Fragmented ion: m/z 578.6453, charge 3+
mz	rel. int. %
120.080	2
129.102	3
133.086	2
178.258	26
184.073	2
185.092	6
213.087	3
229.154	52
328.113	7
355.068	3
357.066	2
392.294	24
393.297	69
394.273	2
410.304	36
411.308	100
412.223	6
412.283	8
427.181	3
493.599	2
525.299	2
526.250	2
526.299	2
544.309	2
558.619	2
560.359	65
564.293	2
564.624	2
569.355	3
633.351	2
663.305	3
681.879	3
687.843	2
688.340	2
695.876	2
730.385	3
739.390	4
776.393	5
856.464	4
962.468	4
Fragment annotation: y2 (229.154), b2 (213.087), b3 (328.113), b4 (427.181), b5 (526.250), b6 (663.305), b7 (776.393), b8 (962.468), y5-18 (525.299), b12-18^2 (687.843), b12-17^2 (688.340), a2 (185.092)
Best hit: DPDVVHIWKTNSLPL [confident]
Formula: C80H124N20O23 | Intensity explained: 19% | Source protein: Plexin-C1 (PLXNC1, O60486) | Species: Homo sapiens

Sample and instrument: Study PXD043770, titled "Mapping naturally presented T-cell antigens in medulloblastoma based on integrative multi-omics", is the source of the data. Sample origin: Homo sapiens. Recorded for this sample: material: brain tumor tissue; clinical group: medulloblastoma; extract: HLA class II immunoprecipitation (Tü39 and L243). These peptides were analyzed without prior protease digestion. The mass spectrometer used was Orbitrap Fusion Lumos, with HCD as the fragmentation method.